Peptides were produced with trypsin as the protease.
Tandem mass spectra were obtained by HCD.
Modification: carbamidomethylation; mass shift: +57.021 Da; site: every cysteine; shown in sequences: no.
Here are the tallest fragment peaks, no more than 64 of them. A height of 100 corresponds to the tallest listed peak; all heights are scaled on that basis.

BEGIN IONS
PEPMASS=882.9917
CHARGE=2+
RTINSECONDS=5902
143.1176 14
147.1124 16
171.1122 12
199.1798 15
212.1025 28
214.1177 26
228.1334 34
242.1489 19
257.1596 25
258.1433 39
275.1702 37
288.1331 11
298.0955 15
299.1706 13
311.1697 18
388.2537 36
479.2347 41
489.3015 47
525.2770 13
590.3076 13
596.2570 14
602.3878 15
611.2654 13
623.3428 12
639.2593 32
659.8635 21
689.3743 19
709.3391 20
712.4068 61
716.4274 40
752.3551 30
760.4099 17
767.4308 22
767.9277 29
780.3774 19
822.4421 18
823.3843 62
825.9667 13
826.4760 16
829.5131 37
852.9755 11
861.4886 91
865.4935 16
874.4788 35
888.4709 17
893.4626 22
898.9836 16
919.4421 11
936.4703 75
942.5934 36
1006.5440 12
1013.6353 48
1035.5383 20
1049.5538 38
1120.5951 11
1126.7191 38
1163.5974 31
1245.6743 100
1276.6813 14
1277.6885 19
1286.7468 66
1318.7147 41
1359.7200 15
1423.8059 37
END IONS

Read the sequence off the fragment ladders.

For the precursor at m/z 882.9917 in charge state 2+, the neutral mass is 1763.969 Da.

Series: y; read from: C-terminus; start: water plus a proton (19.018):
y1 147.1124: +128.0946 = K
y2 275.1702: +128.0578 = Q
y3 388.2537: +113.0835 = L/I
y4 489.3015: +101.0478 = T
y5 602.3878: +113.0863 = L/I
y6 716.4274: +114.0396 = N
y7 829.5131: +113.0857 = L/I
y8 942.5934: +113.0803 = L/I
y9 1013.6353: +71.0419 = A
y10 1126.7191: +113.0838 = L/I
y11 1286.7468: +160.0277 = C(+57.02)
y12 1423.8059: +137.0591 = H
Gap between the last y ion and the whole peptide (MH+): 341.17 = an unread stretch

b-ion series, N-terminus onward, starting at 1.007 (a proton):
b2 214.1177: +213.1104 = perhaps G + R, or N + V (order unknown)
b4 479.2347: +265.1170 = perhaps H + Q (order unknown)
b5 639.2593: +160.0246 = C(+57.02)
b6 752.3551: +113.0958 = L/I
b7 823.3843: +71.0292 = A
b8 936.4703: +113.0860 = L/I
b9 1049.5538: +113.0835 = L/I
b10 1163.5974: +114.0436 = N
b11 1276.6813: +113.0839 = L/I

Across the two ladders, b 214.1177 to the complement of y 1423.8059: 128.06 = Q

Combined: <213.1104>QHCLALLNLTLQK. These steps give only the mass of each gap. Each L may be isoleucine.

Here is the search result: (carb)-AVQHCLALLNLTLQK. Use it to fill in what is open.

(carb)-AV accounts for the 213.1104 gap (calc. 213.111).
Whole peptide: calculated 1763.972 Da, measured 1763.969.

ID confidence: near certain, 99%
Identified fragments: 147.1124 is y1 | 275.1702 is y2 | 388.2537 is y3 | 489.3015 is y4 | 602.3878 is y5 | 716.4274 is y6 | 829.5131 is y7 | 942.5934 is y8 | 1013.6353 is y9 | 1126.7191 is y10 | 1286.7468 is y11 | 1423.8059 is y12 | 712.4068 is y12^2+ | 825.9667 is y14^2+ | 214.1177 is b2 | 479.2347 is b4 | 639.2593 is b5 | 752.3551 is b6 | 823.3843 is b7 | 936.4703 is b8 | 1049.5538 is b9 | 525.2770 is b9^2+ | 1163.5974 is b10 | 1276.6813 is b11 | 689.3743 is b12^2+ | 257.1596 is y2-H2O | 258.1433 is y2-NH3 | 767.4308 is y13-H2O^2+ | 767.9277 is y13-NH3^2+ | 919.4421 is b8-NH3 | 1359.7200 is b12-H2O | 874.4788 is p-NH3^2+ | 228.1334 is internal-VQ | 242.1489 is internal-LQ | 298.0955 is internal-HC | 1277.6885 is b11 13C